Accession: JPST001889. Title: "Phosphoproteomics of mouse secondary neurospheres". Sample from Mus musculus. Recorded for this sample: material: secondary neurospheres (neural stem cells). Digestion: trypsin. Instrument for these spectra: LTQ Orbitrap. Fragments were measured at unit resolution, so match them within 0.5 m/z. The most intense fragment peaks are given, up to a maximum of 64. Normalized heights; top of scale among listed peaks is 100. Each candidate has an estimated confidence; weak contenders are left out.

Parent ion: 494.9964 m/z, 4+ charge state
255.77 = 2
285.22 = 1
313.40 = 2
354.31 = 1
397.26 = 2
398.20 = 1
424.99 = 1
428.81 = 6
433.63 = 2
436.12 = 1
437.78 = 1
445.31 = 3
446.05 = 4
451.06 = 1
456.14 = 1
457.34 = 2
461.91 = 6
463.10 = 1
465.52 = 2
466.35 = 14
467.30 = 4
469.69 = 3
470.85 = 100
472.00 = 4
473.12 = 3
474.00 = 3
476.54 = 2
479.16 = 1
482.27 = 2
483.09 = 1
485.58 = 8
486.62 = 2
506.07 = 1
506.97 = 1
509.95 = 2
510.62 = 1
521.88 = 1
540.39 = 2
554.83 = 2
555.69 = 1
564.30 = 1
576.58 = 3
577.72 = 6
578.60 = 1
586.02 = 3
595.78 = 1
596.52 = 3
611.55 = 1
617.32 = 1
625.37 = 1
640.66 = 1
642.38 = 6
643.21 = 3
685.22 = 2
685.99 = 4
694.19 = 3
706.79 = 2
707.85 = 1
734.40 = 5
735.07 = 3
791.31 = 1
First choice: RQS[Phospho]LELQKC[Carbamidomethyl]EDILHK
How sure: firm, 99%
Runners-up: -
Chemical formula: C80H138N25O29PS | Monoisotopic mass: 1975.9551 Da | Error: +0.7 ppm | Bond coverage: 3 of 14 | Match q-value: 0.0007 | Protein: Tyrosine-protein kinase BAZ1B (Baz1b, Q9Z277) | Location: 1336-1350 | Protein's organism: Mus musculus | Precursor neutral mass: 1975.956 Da | Stretches of unproven order: R1-E5, Q7-D11, I12-K15
Fragment assignments:
470.85,precursor-H3PO4^4+
586.02,y9^2+
642.38,y10^2+
694.19,b5
734.40,b11^2+